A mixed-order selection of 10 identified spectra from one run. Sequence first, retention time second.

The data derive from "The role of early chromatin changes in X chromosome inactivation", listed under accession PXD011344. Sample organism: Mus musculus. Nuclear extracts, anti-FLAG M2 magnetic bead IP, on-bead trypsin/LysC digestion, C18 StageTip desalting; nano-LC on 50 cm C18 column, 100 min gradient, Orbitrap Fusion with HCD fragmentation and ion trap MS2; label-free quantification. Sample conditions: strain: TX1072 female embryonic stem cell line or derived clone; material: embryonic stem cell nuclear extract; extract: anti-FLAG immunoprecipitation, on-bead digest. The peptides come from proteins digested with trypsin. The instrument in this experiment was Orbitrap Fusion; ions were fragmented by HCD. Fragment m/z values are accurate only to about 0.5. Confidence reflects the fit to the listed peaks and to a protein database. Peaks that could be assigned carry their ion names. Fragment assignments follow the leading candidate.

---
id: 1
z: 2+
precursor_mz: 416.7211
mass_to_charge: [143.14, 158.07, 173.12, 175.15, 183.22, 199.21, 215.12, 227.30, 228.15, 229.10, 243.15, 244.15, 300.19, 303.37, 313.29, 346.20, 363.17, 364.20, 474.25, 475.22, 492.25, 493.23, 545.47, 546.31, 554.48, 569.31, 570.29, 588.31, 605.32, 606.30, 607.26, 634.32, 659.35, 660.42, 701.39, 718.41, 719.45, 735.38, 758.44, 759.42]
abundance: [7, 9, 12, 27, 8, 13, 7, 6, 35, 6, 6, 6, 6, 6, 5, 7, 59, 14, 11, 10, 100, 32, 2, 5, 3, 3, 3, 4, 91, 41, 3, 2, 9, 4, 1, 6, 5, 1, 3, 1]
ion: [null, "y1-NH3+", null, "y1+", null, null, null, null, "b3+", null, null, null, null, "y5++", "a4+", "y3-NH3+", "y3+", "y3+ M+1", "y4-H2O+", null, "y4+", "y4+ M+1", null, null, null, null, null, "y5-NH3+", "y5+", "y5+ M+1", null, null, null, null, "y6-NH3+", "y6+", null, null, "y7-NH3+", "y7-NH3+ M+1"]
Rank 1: GGLLEGMR, 0.99
tR = 29.9 min

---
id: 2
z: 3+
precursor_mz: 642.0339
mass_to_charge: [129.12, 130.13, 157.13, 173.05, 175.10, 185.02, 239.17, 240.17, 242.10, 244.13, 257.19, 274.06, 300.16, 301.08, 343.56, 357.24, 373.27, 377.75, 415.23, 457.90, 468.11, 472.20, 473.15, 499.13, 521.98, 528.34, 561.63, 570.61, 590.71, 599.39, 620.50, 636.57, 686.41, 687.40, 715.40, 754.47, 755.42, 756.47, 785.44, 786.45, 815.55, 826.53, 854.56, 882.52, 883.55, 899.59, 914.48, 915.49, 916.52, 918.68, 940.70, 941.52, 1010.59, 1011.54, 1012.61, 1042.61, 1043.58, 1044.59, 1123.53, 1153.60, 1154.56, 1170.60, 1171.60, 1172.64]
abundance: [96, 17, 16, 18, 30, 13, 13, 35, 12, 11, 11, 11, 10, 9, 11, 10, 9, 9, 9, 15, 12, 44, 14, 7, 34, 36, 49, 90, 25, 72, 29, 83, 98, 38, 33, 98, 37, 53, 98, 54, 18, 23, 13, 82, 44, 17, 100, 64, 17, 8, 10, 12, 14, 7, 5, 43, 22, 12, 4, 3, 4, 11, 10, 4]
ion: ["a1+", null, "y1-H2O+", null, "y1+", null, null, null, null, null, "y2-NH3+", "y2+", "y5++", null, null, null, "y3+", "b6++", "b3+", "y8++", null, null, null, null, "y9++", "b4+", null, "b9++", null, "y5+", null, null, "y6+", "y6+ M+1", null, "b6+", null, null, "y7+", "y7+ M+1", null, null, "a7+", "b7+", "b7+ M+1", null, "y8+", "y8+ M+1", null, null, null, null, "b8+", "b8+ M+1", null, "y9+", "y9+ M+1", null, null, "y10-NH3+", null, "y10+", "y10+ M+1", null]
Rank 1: REEIIIQKEVSPEVVR, 0.99
tR = 31.4 min

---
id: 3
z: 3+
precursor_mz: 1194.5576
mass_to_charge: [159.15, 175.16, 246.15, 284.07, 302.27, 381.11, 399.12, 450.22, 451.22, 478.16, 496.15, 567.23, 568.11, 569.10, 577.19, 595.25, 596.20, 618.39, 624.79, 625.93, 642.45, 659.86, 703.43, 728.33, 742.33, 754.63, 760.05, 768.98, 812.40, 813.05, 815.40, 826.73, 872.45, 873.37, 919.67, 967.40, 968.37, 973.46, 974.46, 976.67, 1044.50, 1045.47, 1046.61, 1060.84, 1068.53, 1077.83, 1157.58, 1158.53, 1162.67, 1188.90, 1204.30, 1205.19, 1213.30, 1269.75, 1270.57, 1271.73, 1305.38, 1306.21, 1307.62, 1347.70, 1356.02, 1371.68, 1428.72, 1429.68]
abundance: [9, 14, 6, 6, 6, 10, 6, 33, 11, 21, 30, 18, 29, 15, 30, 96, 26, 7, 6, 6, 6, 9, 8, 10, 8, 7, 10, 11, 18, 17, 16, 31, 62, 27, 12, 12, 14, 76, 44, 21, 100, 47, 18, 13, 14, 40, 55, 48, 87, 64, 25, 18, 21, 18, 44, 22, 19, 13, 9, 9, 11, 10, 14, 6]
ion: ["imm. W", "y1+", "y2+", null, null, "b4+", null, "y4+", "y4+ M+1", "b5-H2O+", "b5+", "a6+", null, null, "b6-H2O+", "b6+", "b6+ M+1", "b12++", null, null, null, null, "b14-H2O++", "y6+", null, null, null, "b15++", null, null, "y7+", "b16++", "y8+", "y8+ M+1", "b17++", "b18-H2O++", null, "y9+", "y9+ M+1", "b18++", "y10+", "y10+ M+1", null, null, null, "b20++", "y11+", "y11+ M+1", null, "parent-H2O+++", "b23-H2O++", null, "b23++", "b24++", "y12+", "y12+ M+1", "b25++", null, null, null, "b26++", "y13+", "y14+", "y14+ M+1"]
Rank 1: EGGHDVPSNKDVTSLDWNSDGTLLATGSYDGFAR, 0.99
tR = 73.0 min

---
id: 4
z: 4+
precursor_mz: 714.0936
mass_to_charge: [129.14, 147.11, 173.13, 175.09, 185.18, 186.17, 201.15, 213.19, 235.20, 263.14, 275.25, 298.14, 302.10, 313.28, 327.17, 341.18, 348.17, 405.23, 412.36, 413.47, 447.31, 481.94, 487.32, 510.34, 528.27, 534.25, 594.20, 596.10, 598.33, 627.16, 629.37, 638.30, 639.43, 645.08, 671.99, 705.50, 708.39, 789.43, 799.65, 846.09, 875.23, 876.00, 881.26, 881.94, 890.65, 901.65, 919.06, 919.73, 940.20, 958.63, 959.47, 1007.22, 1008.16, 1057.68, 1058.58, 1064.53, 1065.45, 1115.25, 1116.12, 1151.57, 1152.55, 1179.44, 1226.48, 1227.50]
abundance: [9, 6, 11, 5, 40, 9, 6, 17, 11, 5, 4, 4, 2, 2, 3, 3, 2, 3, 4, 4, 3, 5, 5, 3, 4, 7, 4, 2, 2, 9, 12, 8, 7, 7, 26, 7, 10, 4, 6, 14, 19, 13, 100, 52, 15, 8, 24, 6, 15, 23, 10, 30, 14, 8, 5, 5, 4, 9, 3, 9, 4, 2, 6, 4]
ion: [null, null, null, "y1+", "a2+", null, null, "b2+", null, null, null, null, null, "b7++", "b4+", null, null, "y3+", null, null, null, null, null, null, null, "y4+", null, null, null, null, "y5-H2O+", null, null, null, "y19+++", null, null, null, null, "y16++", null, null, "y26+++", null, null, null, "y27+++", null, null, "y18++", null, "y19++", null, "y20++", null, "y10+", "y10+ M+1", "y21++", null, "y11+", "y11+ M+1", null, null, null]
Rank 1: VLGGLGKDTPPQGEESHSGDGSTLETER, 0.99
tR = 25.6 min

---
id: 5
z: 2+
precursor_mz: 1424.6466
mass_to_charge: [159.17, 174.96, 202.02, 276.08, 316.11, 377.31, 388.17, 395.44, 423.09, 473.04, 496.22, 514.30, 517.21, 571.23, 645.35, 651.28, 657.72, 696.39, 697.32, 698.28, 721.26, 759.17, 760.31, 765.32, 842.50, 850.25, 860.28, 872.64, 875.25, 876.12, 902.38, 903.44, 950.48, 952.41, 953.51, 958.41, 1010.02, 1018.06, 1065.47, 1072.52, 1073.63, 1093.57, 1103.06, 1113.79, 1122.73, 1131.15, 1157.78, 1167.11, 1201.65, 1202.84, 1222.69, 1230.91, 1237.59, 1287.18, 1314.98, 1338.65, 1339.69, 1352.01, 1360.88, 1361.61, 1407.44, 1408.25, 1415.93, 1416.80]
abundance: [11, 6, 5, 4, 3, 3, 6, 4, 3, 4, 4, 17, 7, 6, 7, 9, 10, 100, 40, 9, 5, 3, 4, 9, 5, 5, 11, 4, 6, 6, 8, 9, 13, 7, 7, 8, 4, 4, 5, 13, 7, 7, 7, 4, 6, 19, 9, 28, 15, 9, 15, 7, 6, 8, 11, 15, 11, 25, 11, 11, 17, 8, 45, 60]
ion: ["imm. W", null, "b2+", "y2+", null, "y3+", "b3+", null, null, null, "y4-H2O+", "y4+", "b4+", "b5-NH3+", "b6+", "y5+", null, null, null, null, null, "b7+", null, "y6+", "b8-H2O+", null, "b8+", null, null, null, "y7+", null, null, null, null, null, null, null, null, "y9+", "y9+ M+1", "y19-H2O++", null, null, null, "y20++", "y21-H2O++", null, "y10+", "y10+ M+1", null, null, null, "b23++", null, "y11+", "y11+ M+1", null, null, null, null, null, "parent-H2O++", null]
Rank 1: SNWEAGNTFTCSVLHEGLHNHHTEK, 0.99
tR = 32.5 min

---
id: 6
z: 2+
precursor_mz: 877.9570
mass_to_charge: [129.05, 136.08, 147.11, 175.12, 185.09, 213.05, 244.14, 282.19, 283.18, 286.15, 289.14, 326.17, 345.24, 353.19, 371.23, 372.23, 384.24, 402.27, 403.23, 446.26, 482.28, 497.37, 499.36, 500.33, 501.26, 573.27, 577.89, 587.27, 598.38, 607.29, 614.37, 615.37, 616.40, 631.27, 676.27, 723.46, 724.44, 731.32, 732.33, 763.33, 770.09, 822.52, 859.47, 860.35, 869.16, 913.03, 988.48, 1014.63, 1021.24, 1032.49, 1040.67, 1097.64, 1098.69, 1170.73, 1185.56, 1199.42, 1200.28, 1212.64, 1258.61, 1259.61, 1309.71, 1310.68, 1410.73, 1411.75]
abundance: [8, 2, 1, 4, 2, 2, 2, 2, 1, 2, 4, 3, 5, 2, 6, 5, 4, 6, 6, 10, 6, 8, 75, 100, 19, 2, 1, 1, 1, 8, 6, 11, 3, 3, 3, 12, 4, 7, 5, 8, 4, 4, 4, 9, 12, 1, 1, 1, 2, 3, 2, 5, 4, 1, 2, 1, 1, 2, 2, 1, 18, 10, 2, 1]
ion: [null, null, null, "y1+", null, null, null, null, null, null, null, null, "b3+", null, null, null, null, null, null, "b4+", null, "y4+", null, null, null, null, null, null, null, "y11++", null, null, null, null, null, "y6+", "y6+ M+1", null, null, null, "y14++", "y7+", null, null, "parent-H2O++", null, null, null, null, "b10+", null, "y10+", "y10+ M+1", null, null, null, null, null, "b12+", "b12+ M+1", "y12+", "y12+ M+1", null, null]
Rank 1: TDKTPDGFAVPEPPKR, 0.99
tR = 24.9 min

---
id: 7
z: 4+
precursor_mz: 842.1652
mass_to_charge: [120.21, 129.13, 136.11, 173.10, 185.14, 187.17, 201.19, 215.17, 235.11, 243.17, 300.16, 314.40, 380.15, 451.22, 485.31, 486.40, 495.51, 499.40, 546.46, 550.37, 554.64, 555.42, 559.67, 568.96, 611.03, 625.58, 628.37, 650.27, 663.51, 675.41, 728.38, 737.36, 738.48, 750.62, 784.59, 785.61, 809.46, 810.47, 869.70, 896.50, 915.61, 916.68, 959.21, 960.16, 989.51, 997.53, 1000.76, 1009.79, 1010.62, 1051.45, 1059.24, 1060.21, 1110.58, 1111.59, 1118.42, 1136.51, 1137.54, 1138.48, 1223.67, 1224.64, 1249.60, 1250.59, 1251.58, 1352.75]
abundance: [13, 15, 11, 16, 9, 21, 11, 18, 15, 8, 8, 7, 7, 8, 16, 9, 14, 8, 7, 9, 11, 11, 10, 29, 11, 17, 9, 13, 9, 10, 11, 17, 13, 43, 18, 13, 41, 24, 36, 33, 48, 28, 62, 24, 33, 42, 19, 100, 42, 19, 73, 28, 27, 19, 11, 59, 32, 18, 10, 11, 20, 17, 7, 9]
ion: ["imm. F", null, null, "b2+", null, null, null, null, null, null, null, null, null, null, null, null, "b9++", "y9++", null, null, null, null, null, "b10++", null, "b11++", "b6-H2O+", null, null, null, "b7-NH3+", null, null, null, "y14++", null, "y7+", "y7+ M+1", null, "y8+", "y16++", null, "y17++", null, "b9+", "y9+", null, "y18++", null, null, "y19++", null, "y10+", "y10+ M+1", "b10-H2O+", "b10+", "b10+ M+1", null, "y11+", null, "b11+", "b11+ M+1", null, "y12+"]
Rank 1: TATEKDVEDFIVTSFDSQELLTSPSHELAR, 0.99
tR = 91.7 min

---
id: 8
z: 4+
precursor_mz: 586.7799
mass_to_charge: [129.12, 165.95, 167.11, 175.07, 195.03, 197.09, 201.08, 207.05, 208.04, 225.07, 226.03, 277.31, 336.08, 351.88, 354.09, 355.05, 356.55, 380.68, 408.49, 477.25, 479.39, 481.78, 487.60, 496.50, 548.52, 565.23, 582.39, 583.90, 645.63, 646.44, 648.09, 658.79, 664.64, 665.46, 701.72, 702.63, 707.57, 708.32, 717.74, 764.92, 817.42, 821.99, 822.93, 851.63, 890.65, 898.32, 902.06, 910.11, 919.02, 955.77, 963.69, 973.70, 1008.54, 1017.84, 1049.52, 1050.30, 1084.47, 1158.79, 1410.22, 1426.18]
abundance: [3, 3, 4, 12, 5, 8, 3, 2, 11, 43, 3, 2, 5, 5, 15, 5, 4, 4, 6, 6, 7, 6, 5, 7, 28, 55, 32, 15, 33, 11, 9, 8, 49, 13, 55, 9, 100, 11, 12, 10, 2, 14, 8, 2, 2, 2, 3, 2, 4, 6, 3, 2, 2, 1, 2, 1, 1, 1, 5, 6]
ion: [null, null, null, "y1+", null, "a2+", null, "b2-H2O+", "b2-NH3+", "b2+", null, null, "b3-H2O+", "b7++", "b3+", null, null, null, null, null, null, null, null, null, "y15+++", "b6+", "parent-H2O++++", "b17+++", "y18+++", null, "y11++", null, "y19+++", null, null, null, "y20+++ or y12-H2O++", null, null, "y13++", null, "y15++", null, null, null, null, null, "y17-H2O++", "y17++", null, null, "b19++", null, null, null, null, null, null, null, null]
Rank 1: SHEGPGHGGPHGHRPHDVPSHR, 0.99
tR = 12.9 min

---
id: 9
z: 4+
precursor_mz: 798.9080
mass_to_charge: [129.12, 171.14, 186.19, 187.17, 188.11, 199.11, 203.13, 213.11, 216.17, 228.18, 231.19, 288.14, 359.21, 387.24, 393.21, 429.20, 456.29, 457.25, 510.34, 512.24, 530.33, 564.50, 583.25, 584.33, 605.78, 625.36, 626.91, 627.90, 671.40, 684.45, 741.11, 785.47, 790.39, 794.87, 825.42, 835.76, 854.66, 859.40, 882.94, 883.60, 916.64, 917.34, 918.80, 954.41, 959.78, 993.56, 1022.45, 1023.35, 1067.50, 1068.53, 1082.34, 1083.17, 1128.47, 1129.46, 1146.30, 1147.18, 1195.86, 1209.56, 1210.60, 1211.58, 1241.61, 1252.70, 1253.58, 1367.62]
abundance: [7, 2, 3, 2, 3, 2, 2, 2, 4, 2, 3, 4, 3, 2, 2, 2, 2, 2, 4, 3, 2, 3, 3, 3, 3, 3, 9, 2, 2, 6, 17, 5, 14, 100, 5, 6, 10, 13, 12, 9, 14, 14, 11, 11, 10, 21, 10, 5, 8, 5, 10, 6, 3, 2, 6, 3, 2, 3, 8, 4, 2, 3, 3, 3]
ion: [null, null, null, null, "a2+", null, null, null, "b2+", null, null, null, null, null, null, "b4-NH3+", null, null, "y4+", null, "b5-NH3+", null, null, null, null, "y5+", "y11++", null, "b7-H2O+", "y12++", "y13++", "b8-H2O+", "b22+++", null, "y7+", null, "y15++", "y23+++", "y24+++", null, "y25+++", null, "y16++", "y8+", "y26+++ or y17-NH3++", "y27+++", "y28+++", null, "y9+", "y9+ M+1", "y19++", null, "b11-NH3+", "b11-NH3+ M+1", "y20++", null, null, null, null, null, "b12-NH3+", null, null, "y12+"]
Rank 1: QSTETAANVKDLVQNLLDGKIEAEDFTSR, 0.99
tR = 95.0 min

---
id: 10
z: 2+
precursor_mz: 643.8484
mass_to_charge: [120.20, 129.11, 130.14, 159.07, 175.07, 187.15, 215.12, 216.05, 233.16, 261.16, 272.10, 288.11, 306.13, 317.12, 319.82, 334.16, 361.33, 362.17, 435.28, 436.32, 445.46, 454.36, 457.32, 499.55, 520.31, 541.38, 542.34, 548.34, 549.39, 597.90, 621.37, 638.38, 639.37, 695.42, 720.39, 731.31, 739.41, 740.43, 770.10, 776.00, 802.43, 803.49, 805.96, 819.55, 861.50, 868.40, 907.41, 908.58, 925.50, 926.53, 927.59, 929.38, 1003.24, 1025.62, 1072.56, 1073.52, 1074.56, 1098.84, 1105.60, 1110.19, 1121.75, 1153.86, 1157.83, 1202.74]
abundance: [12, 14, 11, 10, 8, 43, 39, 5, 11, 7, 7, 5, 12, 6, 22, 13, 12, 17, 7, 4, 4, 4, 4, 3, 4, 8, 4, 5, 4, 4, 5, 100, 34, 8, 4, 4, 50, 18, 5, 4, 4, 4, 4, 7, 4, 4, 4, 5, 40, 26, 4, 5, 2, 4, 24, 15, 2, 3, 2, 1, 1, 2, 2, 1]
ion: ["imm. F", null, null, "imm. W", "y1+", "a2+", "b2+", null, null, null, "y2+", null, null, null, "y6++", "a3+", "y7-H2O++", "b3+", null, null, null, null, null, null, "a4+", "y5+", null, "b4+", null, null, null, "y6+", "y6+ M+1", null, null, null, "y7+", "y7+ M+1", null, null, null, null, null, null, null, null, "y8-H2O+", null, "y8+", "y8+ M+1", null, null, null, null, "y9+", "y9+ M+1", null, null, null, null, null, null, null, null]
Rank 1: TLFWTPPATPR, 0.99
tR = 63.7 min